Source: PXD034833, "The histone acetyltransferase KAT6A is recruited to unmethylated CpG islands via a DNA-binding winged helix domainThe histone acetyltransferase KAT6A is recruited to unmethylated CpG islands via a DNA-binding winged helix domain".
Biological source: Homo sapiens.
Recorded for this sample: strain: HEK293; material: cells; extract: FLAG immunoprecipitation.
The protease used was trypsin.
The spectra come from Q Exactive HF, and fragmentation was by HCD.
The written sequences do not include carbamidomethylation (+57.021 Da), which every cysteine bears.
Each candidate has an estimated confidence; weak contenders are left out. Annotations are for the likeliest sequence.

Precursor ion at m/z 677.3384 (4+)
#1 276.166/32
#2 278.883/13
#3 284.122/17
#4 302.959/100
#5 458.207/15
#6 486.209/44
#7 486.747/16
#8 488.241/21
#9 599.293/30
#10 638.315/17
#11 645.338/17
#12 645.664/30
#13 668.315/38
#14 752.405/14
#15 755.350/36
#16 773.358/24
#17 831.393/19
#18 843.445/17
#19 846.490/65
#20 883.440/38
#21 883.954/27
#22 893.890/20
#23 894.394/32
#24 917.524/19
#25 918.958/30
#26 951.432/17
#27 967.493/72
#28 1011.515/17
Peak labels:
y17++: 967.493
y7: 846.490
b5: 486.209
b7-H2O: 668.315
y15++: 883.440
b8-H2O: 755.350
b6: 599.293
y16++: 918.958
b8: 773.358
y8: 917.524
y17+++: 645.338
PAD internal: 284.122
y13++: 752.405
Interpretation: HSGGFLSSPADFSQENKAPFEAVKR
Confidence in the match: 0.90
Modifications: none
Formula: C120H180N34O38
Theoretical neutral mass: 2705.3198 Da
Intensity explained: 53%
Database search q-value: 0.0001
Protein match: Lysine-specific demethylase 3B (KDM3B, Q7LBC6)
Taxon: Homo sapiens
Observed mass: 2705.324 Da
Stretches of unproven order: H1-F5, D11-F12, S13-K17, P19-R25